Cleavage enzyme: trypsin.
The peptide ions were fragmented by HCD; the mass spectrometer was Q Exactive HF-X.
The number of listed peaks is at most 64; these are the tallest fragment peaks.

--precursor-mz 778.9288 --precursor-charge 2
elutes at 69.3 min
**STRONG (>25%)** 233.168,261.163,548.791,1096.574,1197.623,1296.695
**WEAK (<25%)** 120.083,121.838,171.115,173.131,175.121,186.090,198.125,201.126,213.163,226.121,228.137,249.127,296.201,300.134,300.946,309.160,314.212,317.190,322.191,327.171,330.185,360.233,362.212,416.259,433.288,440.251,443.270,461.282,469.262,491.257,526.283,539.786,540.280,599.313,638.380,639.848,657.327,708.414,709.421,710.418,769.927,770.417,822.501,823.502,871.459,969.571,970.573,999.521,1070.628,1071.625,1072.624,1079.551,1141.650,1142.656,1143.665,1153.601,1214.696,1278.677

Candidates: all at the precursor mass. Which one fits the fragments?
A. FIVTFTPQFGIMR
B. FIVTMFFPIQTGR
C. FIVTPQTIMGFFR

Answer: C, FIVTPQTIMGFFR.

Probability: 99%
Fragment ions: 1096.574 y_9; 261.163 b_2; 233.168 a_2; 548.791 y_9^2+; 1197.623 y_10; 1296.695 y_11; 120.083 imm(F); 360.233 b_3; 201.126 int(VT); 871.459 y_7; 657.327 y_5; 461.282 b_4; 599.313 y_10^2+; 226.121 int(PQ); 526.283 y_4; 770.417 y_6; 999.521 y_8; 539.786 y_9-H2O^2+; 540.280 y_9-NH3^2+; 173.131 int(VT-CO); 175.121 y_1; 327.171 int(TPQ); 443.270 b_4-H2O; 639.848 y_11-H2O^2+; 314.212 int(IVT); 322.191 y_2; 491.257 y_8-H2O^2+; 1079.551 y_9-NH3; 433.288 a_4; 769.927 prec-H2O^2+; 309.160 int(TPQ-H2O); 296.201 int(IVT-H2O); 213.163 int(IV); 469.262 y_3; 198.125 int(PQ-CO); 1278.677 y_11-H2O